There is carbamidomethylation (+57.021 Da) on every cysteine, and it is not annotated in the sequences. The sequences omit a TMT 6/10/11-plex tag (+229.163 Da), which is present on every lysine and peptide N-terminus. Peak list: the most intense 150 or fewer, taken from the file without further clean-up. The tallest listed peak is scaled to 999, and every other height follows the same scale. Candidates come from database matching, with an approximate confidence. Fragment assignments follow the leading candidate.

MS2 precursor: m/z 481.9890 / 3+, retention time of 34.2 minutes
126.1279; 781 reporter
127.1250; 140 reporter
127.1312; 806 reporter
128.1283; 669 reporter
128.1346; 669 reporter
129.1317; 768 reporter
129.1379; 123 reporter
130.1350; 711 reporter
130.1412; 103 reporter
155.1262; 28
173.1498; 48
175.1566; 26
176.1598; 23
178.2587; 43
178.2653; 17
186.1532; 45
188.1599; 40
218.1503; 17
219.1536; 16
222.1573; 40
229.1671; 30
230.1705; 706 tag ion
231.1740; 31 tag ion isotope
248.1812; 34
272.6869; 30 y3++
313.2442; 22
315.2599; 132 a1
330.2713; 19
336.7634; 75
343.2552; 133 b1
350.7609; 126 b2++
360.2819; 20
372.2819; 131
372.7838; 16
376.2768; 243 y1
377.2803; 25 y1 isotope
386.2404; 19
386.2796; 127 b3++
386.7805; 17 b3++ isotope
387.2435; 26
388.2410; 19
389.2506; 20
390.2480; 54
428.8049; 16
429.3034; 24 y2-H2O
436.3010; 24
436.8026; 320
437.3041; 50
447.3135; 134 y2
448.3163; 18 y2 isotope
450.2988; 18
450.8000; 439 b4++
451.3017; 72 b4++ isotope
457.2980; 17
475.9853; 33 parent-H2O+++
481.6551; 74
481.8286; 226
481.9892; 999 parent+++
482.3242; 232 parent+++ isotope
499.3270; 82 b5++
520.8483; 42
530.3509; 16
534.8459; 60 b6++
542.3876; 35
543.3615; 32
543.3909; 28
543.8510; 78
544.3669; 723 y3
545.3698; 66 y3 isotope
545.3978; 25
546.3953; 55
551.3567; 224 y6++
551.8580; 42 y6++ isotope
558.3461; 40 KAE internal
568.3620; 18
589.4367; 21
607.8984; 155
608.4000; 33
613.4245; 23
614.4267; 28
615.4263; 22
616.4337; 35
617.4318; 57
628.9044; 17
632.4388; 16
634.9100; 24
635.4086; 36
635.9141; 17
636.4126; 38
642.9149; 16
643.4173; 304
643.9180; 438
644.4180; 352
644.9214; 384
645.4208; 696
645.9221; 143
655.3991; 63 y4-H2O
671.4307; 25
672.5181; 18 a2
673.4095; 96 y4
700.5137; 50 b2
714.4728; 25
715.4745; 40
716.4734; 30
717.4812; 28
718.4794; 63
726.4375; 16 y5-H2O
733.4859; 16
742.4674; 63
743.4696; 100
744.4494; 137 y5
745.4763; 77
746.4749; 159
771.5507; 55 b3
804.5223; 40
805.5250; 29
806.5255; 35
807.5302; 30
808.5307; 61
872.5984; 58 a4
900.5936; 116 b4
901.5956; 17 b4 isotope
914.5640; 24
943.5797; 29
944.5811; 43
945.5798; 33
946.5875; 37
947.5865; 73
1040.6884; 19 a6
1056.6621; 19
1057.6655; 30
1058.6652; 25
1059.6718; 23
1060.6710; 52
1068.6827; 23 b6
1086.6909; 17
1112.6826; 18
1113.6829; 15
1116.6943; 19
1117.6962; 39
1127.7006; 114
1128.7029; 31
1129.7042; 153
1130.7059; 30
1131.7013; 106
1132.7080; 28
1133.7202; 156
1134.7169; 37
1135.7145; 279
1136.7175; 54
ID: IKAEPAK (confident, 99%)
Theoretical neutral mass: 1442.9429 Da | Matched intensity: 59% | Bond coverage: 6 of 6 | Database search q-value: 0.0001 | Precursor neutral mass: 1442.945 Da | Order not fixed by the main ion series: none

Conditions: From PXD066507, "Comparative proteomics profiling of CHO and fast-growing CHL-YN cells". The sample was taken from Cricetulus griseus. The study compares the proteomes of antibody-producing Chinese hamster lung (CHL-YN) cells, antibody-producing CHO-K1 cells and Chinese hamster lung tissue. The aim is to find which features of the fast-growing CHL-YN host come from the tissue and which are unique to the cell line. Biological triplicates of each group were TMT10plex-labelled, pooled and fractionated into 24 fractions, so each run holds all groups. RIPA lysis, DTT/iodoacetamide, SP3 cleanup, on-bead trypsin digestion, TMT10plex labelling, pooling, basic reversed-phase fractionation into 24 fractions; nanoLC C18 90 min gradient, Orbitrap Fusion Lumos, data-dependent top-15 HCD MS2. Recorded for this sample: tmt channels: CHO-K1-IgG cells, CHL-YN-IgG cells, lung tissue (triplicates); fraction: 24. Digestion enzyme: trypsin. Instrument: Orbitrap Fusion Lumos, HCD.